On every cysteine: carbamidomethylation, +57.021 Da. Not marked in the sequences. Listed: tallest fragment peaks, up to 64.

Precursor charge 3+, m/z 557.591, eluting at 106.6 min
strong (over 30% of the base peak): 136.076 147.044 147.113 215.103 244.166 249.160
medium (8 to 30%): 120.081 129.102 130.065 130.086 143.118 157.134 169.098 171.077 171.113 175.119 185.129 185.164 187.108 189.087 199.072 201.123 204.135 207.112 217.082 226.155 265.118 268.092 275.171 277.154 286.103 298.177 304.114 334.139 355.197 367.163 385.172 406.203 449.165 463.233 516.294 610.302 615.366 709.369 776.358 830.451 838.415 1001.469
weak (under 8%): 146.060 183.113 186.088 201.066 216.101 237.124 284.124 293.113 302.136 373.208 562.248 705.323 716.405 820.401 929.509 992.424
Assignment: VDSTYLSEANW(diox)EPK (90%)
Modifications: dioxidation on W11
Formula: C73H107N17O28
Share of listed intensity explained: 41%
Bonds covered: 8 of 13
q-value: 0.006
Protein: PERMeable eggshell (perm-4, O44144)
Protein positions: 189-202
Protein's organism: Caenorhabditis elegans
Observed mass: 1669.751 Da
Identified fragments:
129.10 y1-H2O
130.09 y1-NH3
136.08 imm Y
147.11 y1
187.11 y3²⁺
215.10 b2
226.16 y2-H2O
244.17 y2
284.12 b3-H2O
286.10 int DST-H2O
302.14 b3
304.11 int DST
355.20 y3-H2O
373.21 y3
385.17 b4-H2O
705.32 y5
776.36 y6
992.42 y8

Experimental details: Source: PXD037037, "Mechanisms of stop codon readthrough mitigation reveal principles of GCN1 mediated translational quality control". Species in the dataset: Caenorhabditis elegans and Homo sapiens. The protease here was trypsin. The instrument in this experiment was Q Exactive HF; ions were fragmented by HCD.